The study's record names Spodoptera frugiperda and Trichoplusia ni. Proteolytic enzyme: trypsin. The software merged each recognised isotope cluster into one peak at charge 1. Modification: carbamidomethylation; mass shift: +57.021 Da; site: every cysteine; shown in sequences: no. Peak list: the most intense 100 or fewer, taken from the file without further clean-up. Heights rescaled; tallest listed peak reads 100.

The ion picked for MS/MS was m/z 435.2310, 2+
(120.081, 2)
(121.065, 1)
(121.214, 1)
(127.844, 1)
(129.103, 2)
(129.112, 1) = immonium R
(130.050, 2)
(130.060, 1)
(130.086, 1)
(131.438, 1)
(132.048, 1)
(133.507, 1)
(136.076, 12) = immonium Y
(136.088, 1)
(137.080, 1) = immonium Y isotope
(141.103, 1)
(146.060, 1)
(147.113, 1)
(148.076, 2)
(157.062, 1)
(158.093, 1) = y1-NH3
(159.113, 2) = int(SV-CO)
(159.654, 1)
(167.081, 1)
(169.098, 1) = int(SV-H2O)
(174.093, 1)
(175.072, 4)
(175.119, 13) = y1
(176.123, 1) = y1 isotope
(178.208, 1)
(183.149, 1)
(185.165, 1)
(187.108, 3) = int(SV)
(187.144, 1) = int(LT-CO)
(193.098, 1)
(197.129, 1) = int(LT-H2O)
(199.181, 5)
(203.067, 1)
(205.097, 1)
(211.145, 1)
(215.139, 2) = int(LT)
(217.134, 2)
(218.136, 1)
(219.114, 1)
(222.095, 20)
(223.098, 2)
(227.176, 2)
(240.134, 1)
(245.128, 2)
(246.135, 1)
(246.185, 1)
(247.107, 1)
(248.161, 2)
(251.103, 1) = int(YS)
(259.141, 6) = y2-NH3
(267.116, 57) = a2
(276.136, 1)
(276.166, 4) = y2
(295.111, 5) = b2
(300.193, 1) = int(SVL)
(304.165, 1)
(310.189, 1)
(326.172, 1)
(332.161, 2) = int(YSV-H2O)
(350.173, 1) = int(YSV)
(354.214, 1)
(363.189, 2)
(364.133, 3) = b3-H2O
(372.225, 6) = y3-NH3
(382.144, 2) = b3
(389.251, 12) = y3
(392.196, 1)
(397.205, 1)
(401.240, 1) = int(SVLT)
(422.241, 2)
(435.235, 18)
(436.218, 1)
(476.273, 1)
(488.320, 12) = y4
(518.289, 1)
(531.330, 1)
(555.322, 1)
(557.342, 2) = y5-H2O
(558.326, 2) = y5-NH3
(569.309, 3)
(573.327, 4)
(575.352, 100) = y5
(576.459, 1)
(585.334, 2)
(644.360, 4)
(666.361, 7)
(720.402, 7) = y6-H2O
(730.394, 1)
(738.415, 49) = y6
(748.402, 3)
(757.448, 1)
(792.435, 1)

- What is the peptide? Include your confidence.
  MYSVLTR
Probability correct: 99%
Other candidates: -

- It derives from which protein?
  Signal peptidase complex subunit 3 (LOC118263785, A0A9R0E8R9, Spodoptera frugiperda), residues 162 to 168 (not unique: other genes encoding it, 2).

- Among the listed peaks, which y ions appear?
  y1, y2, y3, y4, y5 and y6.

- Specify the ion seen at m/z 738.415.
  m/z 738.415 is assigned as y6, that is, the last 6 residues (YSVLTR), charge 1+.